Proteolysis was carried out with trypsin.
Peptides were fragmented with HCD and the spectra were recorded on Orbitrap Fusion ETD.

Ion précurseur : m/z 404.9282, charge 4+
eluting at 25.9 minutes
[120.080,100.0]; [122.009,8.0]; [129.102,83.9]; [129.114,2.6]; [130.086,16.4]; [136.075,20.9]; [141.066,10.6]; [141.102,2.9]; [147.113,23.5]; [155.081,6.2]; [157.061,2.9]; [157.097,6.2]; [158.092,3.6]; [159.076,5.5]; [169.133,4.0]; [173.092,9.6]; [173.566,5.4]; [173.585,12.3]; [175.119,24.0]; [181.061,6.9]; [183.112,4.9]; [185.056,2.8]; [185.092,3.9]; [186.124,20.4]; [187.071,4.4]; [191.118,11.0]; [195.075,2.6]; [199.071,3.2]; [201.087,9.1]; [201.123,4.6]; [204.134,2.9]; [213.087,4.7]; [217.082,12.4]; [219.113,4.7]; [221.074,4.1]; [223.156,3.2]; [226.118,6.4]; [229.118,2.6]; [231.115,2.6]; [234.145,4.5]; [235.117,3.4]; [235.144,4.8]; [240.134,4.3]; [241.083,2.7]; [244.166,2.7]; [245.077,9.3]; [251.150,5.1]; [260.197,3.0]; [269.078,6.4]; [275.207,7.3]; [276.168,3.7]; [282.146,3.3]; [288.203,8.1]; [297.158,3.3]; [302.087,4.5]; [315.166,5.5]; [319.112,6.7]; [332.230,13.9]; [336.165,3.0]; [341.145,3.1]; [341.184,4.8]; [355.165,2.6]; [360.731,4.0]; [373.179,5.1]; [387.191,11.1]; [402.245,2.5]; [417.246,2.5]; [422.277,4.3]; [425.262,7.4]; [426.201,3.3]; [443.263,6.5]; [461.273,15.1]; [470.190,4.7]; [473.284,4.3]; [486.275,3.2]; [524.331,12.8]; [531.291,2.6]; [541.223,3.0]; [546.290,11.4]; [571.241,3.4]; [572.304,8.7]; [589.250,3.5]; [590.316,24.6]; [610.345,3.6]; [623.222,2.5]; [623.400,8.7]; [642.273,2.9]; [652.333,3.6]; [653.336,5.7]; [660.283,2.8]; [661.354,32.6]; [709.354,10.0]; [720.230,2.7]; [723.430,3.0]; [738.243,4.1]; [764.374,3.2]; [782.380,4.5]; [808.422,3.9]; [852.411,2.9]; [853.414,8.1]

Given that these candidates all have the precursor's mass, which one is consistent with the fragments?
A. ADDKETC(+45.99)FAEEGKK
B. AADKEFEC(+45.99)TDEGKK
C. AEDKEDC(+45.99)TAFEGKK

Candidate A.

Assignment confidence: very high, 99%
Interpreted peaks:
- 120.080: immonium F
- 129.102: y1-H2O
- 130.086: y1-NH3
- 147.113: y1
- 159.076: a2
- 187.071: b2
- 275.207: y2
- 297.158: int(EGK-H2O)
- 315.166: int(EGK)
- 332.230: y3
- 443.263: y4-H2O
- 461.273: y4
- 541.223: b5-H2O
- 572.304: y5-H2O
- 590.316: y5
- 642.273: b6-H2O
- 660.283: b6
- 661.354: y6
- 808.422: y7